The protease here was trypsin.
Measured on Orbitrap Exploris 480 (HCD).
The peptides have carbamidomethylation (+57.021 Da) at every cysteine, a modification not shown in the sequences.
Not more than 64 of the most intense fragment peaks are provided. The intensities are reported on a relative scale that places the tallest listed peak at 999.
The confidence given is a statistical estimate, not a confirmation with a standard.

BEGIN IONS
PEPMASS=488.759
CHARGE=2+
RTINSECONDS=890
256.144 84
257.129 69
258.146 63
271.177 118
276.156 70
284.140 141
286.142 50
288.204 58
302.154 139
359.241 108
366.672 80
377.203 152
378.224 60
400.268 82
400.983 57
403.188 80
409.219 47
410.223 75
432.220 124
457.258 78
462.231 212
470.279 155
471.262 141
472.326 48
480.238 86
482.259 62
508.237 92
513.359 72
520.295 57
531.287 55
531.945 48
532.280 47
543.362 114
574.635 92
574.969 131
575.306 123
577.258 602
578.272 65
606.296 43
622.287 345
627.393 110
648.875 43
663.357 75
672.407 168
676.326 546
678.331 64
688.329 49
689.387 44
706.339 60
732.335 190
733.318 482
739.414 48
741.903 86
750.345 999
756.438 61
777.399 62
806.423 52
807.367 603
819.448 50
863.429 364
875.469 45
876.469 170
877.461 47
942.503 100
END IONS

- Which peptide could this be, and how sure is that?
  LLQNMTEK
Confidence: 99%

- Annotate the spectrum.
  [(276.16, "y_2"), (377.20, "y_3"), (622.29, "y_5"), (750.35, "y_6"), (863.43, "y_7"), (432.22, "y_7++"), (258.15, "y_2-H2O"), (732.34, "y_6-H2O"), (733.32, "y_6-NH3"), (366.67, "y_6-H2O++")]
Further peaks fit a co-eluting peptide: GIMVDSEAR (2+, m/z 489.24): b_3 302.15, y_4 462.23, y_5 577.26, y_6 676.33, y_7 807.37